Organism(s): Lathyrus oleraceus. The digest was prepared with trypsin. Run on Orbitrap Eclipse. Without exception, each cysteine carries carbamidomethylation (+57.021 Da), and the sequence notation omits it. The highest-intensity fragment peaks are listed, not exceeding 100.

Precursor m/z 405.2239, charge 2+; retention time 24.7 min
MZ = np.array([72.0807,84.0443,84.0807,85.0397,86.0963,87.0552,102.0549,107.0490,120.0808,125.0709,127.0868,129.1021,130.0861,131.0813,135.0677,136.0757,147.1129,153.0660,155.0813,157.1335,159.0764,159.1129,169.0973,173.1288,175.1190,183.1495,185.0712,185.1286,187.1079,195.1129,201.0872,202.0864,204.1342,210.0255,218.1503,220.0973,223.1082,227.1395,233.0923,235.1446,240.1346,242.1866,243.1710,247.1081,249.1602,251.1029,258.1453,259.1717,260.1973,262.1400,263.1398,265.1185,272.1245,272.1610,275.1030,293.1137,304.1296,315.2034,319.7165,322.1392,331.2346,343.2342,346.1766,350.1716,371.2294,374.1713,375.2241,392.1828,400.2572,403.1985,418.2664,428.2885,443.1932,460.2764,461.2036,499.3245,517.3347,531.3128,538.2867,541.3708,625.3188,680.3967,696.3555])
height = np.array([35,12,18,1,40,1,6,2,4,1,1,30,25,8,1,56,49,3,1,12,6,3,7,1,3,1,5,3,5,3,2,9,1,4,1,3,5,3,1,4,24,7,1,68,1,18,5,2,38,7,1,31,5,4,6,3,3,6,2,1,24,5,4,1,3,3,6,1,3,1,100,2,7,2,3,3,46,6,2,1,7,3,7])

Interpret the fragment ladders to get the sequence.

Precursor record: m/z 405.2239 | charge 2+ | neutral mass 808.433 Da.

y series, C-terminal residue first, counted from water plus a proton (19.018):
y1 147.1129: +128.0951 = K
y2 260.1973: +113.0844 = L/I
y3 331.2346: +71.0373 = A
y4 418.2664: +87.0318 = S
y5 517.3347: +99.0683 = V
y6 680.3967: +163.0620 = Y
From the end of the y ladder to the whole peptide (MH+): 129.04 = E

b series (read from the N-terminus; start 1.007, a proton):
b2 293.1137: +292.1064 = a gap that fits E + Y (order open)
b3 392.1828: +99.0691 = V

The peptide assignment is EYVSALK, for which the calculated mass is 808.433 Da. The ladders do not distinguish L from I.

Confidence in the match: confident
Assigned peaks:
418.27  y4
136.08  Imm-Y
147.11  y1
517.33  y5
86.10  Imm-L/I
260.20  y2
72.08  Imm-V
265.12  a2
129.10  y1-H2O
130.09  y1-NH3
240.13  internal VSA-H2O
331.23  y3
84.08  Imm-K-NH3
84.04  Imm-E-H2O
157.13  internal AL-CO
131.08  internal SA-CO
242.19  y2-H2O
169.10  internal VS-H2O
275.10  b2-H2O
102.05  a1
159.08  internal SA
258.15  internal VSA
187.11  internal VS
235.14  internal YV-CO
272.16  internal SAL
680.40  y6
185.13  internal AL
499.32  y5-H2O
400.26  y4-H2O
159.11  internal VS-CO
374.17  b3-H2O
371.23  internal VSAL
293.11  b2
461.20  b4-H2O
259.17  y5++
263.14  internal YV
243.17  y2-NH3
392.18  b3
350.17  internal YVS